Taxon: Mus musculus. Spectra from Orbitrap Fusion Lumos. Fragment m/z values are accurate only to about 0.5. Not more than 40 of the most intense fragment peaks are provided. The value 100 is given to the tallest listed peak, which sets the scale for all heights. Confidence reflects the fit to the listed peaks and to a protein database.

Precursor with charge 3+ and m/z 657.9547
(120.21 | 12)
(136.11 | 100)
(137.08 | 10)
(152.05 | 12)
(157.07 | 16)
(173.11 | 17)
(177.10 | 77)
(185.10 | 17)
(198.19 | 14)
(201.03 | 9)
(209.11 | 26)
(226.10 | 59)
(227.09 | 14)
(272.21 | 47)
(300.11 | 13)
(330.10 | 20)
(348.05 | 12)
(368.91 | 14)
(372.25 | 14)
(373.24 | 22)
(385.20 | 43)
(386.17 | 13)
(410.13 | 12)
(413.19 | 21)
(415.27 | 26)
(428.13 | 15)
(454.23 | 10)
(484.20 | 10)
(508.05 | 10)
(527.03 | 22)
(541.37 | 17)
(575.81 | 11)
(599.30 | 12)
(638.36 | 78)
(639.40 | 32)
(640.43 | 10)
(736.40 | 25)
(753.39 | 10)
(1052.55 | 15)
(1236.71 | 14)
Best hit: (-17.03)-QPGFPQPSPSDDPSLS(+79.97)PR
Estimated probability: 95%
Next best: none found
PTMs: cyclisation to pyroglutamate on the N-terminus and phosphorylation on S16 | Formula: C83H123N22O32P | Explained intensity: 40% | Backbone bonds with an ion: 6 of 17 | Source protein: Protein phosphatase 1 regulatory subunit 14A (Ppp1r14a, Q91VC7) | Residues: 121-138 | Species: Mus musculus | Precursor neutral mass: 1970.842 Da | Order not shown by the fragments: Q1-P2, G3-F4, P5-Q6, P7-S8, P9-D12, P13-S16, P17-R18
Annotated peaks:
272.21 → y2 +PR
736.40 → y6
368.91 → y6^2+
575.81 → y10^2+
209.11 → b2 +(-17.03)-QP
413.19 → b4 +GF
638.36 → b6 +PQ
157.07 → y1-H2O
541.37 → y5-H3PO4
753.39 → y7-H3PO4
1052.55 → y10-H3PO4
385.20 → a4
527.03 → y10-H3PO4^2+ or y9^2+
1236.71 → b12 or y12-H3PO4
120.21 → imm(F)